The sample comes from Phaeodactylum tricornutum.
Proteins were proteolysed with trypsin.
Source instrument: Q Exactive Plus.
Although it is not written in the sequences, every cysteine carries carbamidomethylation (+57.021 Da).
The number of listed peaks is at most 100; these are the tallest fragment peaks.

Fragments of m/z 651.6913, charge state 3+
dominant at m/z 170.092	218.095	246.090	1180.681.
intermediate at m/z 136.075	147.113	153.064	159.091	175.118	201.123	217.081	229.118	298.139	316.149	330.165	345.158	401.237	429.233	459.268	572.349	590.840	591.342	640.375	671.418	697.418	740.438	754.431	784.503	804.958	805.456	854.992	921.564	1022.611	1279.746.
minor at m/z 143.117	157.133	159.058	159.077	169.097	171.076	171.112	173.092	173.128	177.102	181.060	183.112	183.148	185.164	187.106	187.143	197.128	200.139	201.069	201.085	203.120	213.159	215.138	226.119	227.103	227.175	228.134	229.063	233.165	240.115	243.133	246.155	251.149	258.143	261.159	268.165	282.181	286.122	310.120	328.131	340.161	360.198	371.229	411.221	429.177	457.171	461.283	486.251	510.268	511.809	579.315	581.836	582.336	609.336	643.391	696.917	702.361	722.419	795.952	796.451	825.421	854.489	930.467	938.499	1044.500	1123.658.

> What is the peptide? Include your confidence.
NMVTDIVGTTHLVIVNAR (0.99)

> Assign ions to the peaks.
mz,ion
159.077,internal-GT
173.128,internal-VT-CO
175.118,y1+
183.112,internal-VT-H2O
185.164,internal-IV-CO
201.123,internal-VT
213.159,internal-IV
217.081,internal-TD
218.095,a2+
229.063,b2-NH3+
229.118,internal-DI
246.090,b2+
246.155,y2+
251.149,internal-HL
258.143,internal-VGT
298.139,internal-VTD-H2O
316.149,internal-VTD
328.131,b3-NH3+
330.165,internal-TDI
340.161,internal-TTH
345.158,b3+
360.198,y3+
371.229,internal-IVGT
429.177,b4-NH3+
429.233,internal-VTDI
459.268,y4+
461.283,y8++
511.809,y9++
572.349,y5+
581.836,y11-H2O++
582.336,y11-H2O++ M+1
590.840,y11++
591.342,y11++ M+1
640.375,y12++
671.418,y6+
696.917,y13++
697.418,y13++ M+1
754.431,y14++
784.503,y7+
795.952,y15-H2O++
796.451,y15-H2O++ M+1
804.958,y15++
805.456,y15++ M+1
854.489,y16++
854.992,y16++ M+1
921.564,y8+
1022.611,y9+
1123.658,y10+
1180.681,y11+
1279.746,y12+

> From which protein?
Uncharacterized protein (PHATRDRAFT_37959, B7G4J1), residues 89 to 106.

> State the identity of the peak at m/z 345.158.
The signal at m/z 345.158 is annotated b3+: the first 3 residues (NMV), charge 1+.

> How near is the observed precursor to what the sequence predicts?
Expected m/z 651.6911; deviation +0.4 ppm.